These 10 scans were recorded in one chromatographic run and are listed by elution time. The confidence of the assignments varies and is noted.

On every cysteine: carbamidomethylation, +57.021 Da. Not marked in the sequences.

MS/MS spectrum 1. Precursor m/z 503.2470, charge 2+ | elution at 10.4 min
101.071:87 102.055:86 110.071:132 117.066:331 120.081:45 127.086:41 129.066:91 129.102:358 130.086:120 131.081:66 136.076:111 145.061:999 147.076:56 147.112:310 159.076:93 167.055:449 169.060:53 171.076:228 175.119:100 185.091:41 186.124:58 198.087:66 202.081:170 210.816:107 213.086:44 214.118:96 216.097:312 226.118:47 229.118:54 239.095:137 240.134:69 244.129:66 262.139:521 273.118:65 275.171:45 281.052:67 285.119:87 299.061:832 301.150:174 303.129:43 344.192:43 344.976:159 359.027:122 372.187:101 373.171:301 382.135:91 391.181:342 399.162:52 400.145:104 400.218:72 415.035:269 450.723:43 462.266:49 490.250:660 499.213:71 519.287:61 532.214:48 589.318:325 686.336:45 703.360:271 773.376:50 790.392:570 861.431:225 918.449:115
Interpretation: KEGNSVEDK (confidence 80%)
Observed mass: 1004.479 Da
Labelled peaks: 102.055: immonium E, 129.102: y1-H2O, 130.086: y1-NH3, 147.112: y1, 240.134: b2-H2O, 244.129: y2-H2O, 262.139: y2, 301.150: internal NSV, 373.171: y3-H2O, 391.181: y3, 490.250: y4, 499.213: b5-NH3

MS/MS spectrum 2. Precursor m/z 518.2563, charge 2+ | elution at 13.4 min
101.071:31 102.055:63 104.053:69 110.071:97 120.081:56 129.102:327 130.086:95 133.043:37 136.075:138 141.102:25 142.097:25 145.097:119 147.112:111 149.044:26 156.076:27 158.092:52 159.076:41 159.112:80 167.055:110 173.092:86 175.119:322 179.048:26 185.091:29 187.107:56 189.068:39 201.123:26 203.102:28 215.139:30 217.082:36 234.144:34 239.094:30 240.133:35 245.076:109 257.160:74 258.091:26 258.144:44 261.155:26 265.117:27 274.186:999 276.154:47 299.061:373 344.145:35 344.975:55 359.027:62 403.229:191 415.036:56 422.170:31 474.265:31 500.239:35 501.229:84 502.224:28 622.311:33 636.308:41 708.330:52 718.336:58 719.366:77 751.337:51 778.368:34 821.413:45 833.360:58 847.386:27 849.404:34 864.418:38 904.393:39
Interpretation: unidentified
Observed mass: 1034.498 Da

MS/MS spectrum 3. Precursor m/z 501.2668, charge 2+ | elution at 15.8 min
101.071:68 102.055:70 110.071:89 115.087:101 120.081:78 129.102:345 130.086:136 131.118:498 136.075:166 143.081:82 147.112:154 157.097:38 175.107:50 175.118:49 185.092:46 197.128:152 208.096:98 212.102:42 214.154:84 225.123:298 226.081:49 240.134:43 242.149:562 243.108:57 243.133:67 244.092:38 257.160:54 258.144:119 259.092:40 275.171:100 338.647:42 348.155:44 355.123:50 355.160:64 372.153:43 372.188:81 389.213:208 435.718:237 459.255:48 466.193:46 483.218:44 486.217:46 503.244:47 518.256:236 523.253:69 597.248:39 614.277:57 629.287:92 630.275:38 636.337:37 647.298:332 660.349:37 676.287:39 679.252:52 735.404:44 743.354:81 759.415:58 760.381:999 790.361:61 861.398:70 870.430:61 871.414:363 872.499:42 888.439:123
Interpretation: IQLEENQK (confidence 99%)
Molecular formula: C42H72N12O16 | Explained intensity: 67% | Observed mass: 1000.519 Da
Labelled peaks: 101.071: immonium Q, 102.055: immonium E, 129.102: y1-H2O, 130.086: y1-NH3, 147.112: y1, 214.154: a2, 225.123: b2-NH3, 226.081: internal EN-H2O, 242.149: b2, 243.108: internal NQ, 243.133: internal LE, 244.092: internal EN, 257.160: y2-H2O, 258.144: y2-NH3, 259.092: internal EE, 275.171: y2, 372.153: internal ENQ, 372.188: y3-NH3, 389.213: y3, 435.718: y7-H2O²⁺, 486.217: internal LEEN, 518.256: y4, 629.287: y5-H2O, 630.275: y5-NH3, 647.298: y5, 743.354: y6-NH3, 760.381: y6, 870.430: y7-H2O, 871.414: y7-NH3, 888.439: y7

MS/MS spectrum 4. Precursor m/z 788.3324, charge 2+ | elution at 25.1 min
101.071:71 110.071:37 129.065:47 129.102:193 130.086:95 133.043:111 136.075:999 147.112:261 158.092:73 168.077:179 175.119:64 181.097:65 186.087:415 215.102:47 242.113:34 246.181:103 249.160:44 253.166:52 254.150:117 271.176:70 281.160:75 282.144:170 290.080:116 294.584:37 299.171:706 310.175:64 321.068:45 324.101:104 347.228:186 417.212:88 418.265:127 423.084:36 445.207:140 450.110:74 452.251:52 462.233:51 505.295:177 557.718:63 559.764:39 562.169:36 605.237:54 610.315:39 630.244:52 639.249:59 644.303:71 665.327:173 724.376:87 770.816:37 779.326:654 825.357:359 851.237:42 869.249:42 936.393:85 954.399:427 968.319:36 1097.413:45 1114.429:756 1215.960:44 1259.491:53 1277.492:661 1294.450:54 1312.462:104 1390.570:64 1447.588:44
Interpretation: unknown
Observed mass: 1574.650 Da

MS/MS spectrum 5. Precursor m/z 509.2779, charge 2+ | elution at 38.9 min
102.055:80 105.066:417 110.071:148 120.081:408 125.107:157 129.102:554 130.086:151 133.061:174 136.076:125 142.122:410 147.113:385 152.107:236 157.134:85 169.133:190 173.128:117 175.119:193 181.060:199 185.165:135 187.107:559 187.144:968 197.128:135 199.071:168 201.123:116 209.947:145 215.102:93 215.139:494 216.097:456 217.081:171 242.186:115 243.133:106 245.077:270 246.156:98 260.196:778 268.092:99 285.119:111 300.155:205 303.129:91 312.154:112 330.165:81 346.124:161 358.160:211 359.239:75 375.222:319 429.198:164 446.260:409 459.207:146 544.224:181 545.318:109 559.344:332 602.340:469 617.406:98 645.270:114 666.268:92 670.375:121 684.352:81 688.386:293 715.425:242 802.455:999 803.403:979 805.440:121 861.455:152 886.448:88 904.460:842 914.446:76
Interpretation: LTDELADLK (confidence 99%)
Molecular formula: C44H76N10O17 | Explained intensity: 48% | Observed mass: 1016.541 Da
Labelled peaks: 102.055: immonium E, 129.102: y1-H2O, 130.086: y1-NH3, 147.113: y1, 187.144: a2, 197.128: b2-H2O, 199.071: internal TD-H2O, 215.139: b2, 217.081: internal TD, 242.186: y2-H2O, 243.133: internal EL, 245.077: internal DE, 260.196: y2, 300.155: internal LAD, 312.154: b3-H2O, 330.165: b3, 346.124: internal TDE, 358.160: internal DEL, 375.222: y3, 429.198: internal DELA, 446.260: y4, 459.207: b4, 559.344: y5, 670.375: y6-H2O, 688.386: y6, 886.448: y8-H2O, 904.460: y8

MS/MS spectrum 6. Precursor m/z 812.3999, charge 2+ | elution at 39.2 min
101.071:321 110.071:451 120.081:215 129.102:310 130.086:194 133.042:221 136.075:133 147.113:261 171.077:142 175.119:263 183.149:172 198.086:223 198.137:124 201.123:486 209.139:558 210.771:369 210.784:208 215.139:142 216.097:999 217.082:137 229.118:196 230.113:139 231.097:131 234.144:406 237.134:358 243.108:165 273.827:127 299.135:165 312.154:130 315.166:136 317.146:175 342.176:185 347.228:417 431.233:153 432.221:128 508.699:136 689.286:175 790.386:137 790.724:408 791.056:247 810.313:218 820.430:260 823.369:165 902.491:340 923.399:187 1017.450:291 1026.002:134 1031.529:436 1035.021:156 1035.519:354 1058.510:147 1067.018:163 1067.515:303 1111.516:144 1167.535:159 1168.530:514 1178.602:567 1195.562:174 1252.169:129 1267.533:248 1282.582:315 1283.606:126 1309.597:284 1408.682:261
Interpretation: TNTEFEEQNAILSK (confidence 95%)
Molecular formula: C69H110N18O27 | Explained intensity: 33% | Observed mass: 1622.785 Da
Labelled peaks: 101.071: immonium Q, 120.081: immonium F, 129.102: y1-H2O, 130.086: y1-NH3, 147.113: y1, 198.086: b2-H2O, 216.097: b2, 234.144: y2, 299.135: b3-H2O, 317.146: b3, 347.228: y3, 902.491: y8, 1031.529: y9, 1178.602: y10, 1408.682: y12

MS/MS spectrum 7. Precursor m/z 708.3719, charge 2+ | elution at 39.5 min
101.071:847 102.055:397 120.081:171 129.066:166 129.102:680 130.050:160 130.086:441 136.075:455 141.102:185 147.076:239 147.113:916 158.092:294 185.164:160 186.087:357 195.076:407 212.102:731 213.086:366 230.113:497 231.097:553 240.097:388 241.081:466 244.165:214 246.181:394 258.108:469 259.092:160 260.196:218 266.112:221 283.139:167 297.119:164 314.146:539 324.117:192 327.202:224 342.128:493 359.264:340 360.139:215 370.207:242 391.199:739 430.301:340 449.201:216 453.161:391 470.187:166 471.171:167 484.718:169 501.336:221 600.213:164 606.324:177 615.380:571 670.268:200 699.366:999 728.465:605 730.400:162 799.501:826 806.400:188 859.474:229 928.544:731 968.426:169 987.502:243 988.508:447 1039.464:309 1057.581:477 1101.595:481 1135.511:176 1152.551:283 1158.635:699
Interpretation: unknown
Observed mass: 1414.729 Da

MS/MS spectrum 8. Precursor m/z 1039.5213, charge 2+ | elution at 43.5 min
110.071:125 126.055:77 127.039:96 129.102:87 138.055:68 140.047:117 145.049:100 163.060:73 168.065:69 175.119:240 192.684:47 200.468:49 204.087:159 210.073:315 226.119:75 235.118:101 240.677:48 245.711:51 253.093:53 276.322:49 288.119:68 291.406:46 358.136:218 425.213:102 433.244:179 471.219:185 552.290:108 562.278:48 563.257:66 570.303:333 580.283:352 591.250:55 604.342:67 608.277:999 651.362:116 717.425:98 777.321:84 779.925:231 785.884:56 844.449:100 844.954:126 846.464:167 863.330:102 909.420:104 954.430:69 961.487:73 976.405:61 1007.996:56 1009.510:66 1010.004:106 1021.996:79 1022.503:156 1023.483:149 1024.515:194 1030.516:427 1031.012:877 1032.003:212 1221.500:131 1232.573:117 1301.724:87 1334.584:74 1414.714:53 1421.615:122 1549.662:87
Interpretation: SSSEEKEALRDEIASLSAR (confidence 90%)
Molecular formula: C84H144N26O35 | Explained intensity: 41% | Observed mass: 2077.028 Da
Labelled peaks: 175.119: y1, 604.342: y6, 608.277: b11-NH3²⁺, 651.362: y12²⁺, 717.425: y7, 777.321: b7, 779.925: y14²⁺, 844.449: y15²⁺, 844.954: y15²⁺+i, 846.464: y8, 961.487: y9, 1030.516: p-H2O²⁺, 1031.012: p-NH3²⁺, 1232.573: b11, 1301.724: y12

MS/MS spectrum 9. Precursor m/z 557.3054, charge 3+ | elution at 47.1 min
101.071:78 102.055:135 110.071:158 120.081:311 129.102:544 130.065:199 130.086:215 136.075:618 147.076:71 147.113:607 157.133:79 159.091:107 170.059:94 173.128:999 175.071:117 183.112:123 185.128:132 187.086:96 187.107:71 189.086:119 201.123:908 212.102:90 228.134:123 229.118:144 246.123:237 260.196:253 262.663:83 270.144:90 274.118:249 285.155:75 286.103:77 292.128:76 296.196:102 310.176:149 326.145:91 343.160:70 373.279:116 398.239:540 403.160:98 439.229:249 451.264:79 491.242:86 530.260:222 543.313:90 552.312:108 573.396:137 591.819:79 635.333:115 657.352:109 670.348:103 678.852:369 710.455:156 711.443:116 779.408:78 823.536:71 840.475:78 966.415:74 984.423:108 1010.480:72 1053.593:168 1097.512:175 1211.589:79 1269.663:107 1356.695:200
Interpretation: SLISSPMEVFYRLK (confidence 90%)
Molecular formula: C77H124N18O21S | Explained intensity: 52% | Observed mass: 1668.894 Da
Labelled peaks: 102.055: immonium E, 120.081: immonium F, 129.102: y1-H2O, 130.086: y1-NH3, 136.075: immonium Y, 147.076: internal SS-CO, 147.113: y1, 173.128: a2, 175.071: internal SS, 183.112: b2-H2O, 201.123: b2, 229.118: internal EV, 260.196: y2, 296.196: b3-H2O, 591.819: y9²⁺, 635.333: y10²⁺, 678.852: y11²⁺, 1269.663: y10, 1356.695: y11

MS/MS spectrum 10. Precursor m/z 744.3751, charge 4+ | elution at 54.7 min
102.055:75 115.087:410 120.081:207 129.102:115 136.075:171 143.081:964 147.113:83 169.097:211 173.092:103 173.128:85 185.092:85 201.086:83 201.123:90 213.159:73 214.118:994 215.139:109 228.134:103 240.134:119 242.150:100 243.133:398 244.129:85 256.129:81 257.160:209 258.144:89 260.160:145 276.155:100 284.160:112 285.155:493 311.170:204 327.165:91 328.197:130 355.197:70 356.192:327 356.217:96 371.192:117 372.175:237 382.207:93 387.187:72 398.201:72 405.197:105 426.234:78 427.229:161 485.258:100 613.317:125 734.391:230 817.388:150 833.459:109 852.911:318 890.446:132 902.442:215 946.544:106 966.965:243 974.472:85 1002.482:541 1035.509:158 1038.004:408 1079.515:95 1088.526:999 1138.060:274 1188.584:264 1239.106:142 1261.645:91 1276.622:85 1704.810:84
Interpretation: unknown
Observed mass: 2973.471 Da

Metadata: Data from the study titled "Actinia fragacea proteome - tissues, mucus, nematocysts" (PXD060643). The sample originates from Actinia fragacea. Experimental condition: extract: SDT buffer protein extract, trypsin digest. Enzymatic digestion was performed using trypsin. Spectra were acquired on Q Exactive HF.